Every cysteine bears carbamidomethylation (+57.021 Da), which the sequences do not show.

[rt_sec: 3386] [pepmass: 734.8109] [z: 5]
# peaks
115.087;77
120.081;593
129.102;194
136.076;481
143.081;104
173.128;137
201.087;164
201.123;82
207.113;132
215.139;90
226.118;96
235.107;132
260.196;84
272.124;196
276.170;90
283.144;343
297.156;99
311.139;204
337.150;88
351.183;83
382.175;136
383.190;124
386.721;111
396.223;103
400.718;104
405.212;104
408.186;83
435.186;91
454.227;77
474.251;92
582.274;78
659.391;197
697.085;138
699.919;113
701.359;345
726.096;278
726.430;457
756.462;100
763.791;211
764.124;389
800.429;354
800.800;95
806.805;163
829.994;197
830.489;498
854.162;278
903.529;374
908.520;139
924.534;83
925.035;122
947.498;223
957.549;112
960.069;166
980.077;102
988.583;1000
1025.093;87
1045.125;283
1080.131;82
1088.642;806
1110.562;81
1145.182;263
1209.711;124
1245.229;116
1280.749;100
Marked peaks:
* 988.583 = y16++
* 1088.642 = y18++
* 120.081 = imm F
* 830.489 = y21+++
* 136.076 = imm Y
* 726.430 = y18+++ iso1
* 764.124 = y19+++ iso1
* 903.529 = y14++
* 800.429 = b7+
* 701.359 = b6+
* 283.144 = int FY-CO
* 1045.125 = y17++
* 726.096 = y18+++
* 854.162 = y22+++
* 1145.182 = y19++
* 947.498 = b8+
* 763.791 = y19+++
* 311.139 = int FY
* 659.391 = y16+++
* 829.994 = y13++
* 272.124 = int AAE
* 129.102 = y1-H2O+
* 960.069 = y15++
* 201.087 = int AE
* 806.805 = y20+++
* 908.520 = y23+++
* 697.085 = y17+++
* 173.128 = int IS-CO
* 382.175 = int FYA
* 235.107 = int YA
* 207.113 = int YA-CO
* 1209.711 = y20++
* 1245.229 = y21++
* 699.919 = y11++
* 405.212 = b3+
* 143.081 = int AA
* 400.718 = b7++
* 396.223 = int PQAV
* 980.077 = y16-NH3++
* 756.462 = y12++
* 1280.749 = y22++
* 297.156 = int PQA
* 226.118 = int PQ
* 474.251 = b8++
* 435.186 = int YAAE
* 276.170 = b2+
* 260.196 = y2+
* 351.183 = b6++
* 1080.131 = y18-NH3++
* 201.123 = int IS
* 1110.562 = b9+
* 115.087 = int AA-CO
Plausible peptides:
1) FKEPQAVFYAAEISIGLFFLHKRGIIYRDLK, almost certain
Matched intensity: 91% | Cleavages seen: 18 of 30 | Taxon: Homo sapiens | Precursor neutral mass: 3669.018 Da

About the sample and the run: The material is from Homo sapiens. Proteolysis was carried out with trypsin. Fragmentation mode: HCD.